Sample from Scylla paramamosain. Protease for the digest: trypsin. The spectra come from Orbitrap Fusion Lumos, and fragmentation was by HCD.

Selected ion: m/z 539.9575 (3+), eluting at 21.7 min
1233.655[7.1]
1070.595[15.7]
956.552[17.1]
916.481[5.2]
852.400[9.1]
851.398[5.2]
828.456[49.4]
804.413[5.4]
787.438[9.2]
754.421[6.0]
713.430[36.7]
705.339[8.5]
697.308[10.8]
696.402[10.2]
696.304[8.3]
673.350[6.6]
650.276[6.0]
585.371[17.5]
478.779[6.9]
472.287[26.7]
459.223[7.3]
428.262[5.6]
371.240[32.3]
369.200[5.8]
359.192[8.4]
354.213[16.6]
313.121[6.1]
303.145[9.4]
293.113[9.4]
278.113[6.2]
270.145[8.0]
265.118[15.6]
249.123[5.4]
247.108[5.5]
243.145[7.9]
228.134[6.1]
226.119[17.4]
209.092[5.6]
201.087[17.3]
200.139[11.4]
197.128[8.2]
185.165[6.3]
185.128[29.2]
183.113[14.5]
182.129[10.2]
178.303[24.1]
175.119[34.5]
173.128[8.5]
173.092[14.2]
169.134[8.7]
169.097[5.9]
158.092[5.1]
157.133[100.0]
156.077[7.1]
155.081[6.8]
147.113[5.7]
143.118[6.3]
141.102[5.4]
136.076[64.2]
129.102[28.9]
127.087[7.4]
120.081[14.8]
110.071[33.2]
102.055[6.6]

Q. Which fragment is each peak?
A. 175.119 -> y1 +R | 371.240 -> y3 +PV | 472.287 -> y4 +T | 585.371 -> y5 +L | 713.430 -> y6 +Q | 828.456 -> y7 +D | 956.552 -> y8 +K | 478.779 -> y8++ | 1070.595 -> y9 +N | 1233.655 -> y10 +Y | 185.128 -> b2 +AI | 158.092 -> y1-NH3 | 354.213 -> y3-NH3 | 228.134 -> y4-NH3++ | 696.402 -> y6-NH3 | 157.133 -> a2 | 169.134 -> PV-CO internal | 173.092 -> AE-CO internal | 197.128 -> PV internal | 201.087 -> AE internal | 243.145 -> NK internal | 265.118 -> EY-CO internal | 278.113 -> YN internal | 293.113 -> EY internal | 102.055 -> imm(E) | 136.076 -> imm(Y)

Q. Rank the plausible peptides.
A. AIAEYNKDQLTPVR
Estimated probability: 0.99
Other contenders: -

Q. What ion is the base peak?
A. Assignment for m/z 157.133: a2, i.e. the first 2 residues (AI), charge 1+, minus CO.

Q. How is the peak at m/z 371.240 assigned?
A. m/z 371.240 is due to y3, that is, the last 3 residues (PVR), charge 1+.

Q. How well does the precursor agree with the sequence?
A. The error is -1.0 ppm relative to the theoretical m/z of 539.9580.